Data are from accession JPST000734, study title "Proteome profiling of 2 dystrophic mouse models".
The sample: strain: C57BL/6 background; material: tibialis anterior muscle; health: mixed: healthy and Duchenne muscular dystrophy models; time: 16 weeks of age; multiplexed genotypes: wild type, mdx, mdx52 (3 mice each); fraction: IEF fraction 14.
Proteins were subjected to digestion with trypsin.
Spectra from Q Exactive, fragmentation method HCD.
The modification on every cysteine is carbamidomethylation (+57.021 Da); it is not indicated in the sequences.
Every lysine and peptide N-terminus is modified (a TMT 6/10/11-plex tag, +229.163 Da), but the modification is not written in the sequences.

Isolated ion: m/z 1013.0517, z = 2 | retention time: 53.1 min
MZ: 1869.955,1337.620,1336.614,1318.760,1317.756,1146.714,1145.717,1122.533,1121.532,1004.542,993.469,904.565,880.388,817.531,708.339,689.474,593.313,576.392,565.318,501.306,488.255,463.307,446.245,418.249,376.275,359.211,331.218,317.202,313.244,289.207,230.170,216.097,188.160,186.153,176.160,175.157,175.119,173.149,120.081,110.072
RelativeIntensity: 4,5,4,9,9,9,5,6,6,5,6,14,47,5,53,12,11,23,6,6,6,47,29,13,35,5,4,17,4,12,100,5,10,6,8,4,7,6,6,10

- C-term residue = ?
  Lysine, K.

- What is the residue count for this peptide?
  Residue count: 14.

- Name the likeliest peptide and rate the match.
  #1 SEFDGDLQSQLLSK, 99%

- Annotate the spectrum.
  m/z 376.275: y1
m/z 463.307: y2
m/z 576.392: y3
m/z 689.474: y4
m/z 817.531: y5
m/z 904.565: y6
m/z 1145.717: y8
m/z 1317.756: y10
m/z 317.202: b1
m/z 446.245: b2
m/z 593.313: b3
m/z 708.339: b4
m/z 880.388: b6
m/z 993.469: b7
m/z 1121.532: b8
m/z 1336.614: b10
m/z 289.207: a1
m/z 418.249: a2
m/z 565.318: a3
m/z 1004.542: precursor-17^2
m/z 216.097: int. QS
m/z 120.081: immonium F
m/z 230.170: cleaved tag
m/z 1122.533: b8 isotope
m/z 1318.760: y10 isotope
m/z 1337.620: b10 isotope

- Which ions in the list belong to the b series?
  b1, b2, b3, b4, b6, b7, b8 and b10.